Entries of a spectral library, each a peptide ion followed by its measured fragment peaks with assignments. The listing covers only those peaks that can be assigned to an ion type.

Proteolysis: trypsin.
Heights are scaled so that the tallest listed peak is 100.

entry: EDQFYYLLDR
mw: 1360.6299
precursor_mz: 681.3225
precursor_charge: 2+
peak_list:
  - [101.070, 28, "Imm-Q"]
  - [120.080, 15, "Imm-F"]
  - [136.075, 26, "Imm-Y"]
  - [175.119, 27, "y1+"]
  - [217.083, 5, "a2+"]
  - [244.094, 19, "int. DQ"]
  - [290.146, 11, "y2+"]
  - [355.125, 44, "b3-H2O+"]
  - [373.134, 16, "b3+"]
  - [403.231, 18, "y3+"]
  - [474.201, 7, "int. FYY"]
  - [502.193, 10, "b4-H2O+"]
  - [516.315, 35, "y4+"]
  - [679.376, 84, "y5+"]
  - [842.441, 100, "y6+"]
  - [989.509, 70, "y7+"]
  - [1099.560, 11, "y8-H2O+"]
  - [1100.538, 9, "y8-NH3+"]
  - [1117.573, 12, "y8+"]
Reliability: 0.99

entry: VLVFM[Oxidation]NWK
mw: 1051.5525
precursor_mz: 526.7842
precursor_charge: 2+
peak_list:
  - [120.081, 44, "Imm-F"]
  - [129.101, 66, "y1-H2O+"]
  - [147.112, 13, "y1+"]
  - [159.092, 10, "Imm-W"]
  - [185.165, 100, "a2+"]
  - [213.160, 41, "b2+"]
  - [447.236, 11, "y3+"]
  - [530.272, 8, "y4-CH4SO+"]
  - [677.343, 23, "y5-CH4SO+"]
  - [741.339, 37, "y5+"]
  - [776.409, 33, "y6-CH4SO+"]
  - [840.409, 40, "y6+"]
Reliability: 0.99

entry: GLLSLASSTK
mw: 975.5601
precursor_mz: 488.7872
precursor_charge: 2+
peak_list:
  - [129.102, 53, "y1-H2O+"]
  - [143.116, 77, "a2+"]
  - [171.113, 28, "b2+"]
  - [201.123, 16, "int. LS"]
  - [248.160, 7, "y2+"]
  - [284.197, 7, "b3+"]
  - [335.192, 10, "y3+"]
  - [422.224, 19, "y4+"]
  - [493.261, 31, "y5+"]
  - [606.347, 28, "y6+"]
  - [675.367, 8, "y7-H2O+"]
  - [693.376, 100, "y7+"]
  - [788.454, 10, "y8-H2O+"]
  - [806.462, 55, "y8+"]
Reliability: 0.99

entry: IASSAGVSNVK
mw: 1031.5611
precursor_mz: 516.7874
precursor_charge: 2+
peak_list:
  - [185.127, 48, "b2+"]
  - [447.252, 29, "y4+"]
  - [603.349, 49, "y6+"]
  - [674.385, 34, "y7+"]
  - [761.421, 24, "y8+"]
  - [831.423, 12, "y9-NH3+"]
  - [848.447, 100, "y9+"]
  - [919.483, 52, "y10+"]
Reliability: 0.99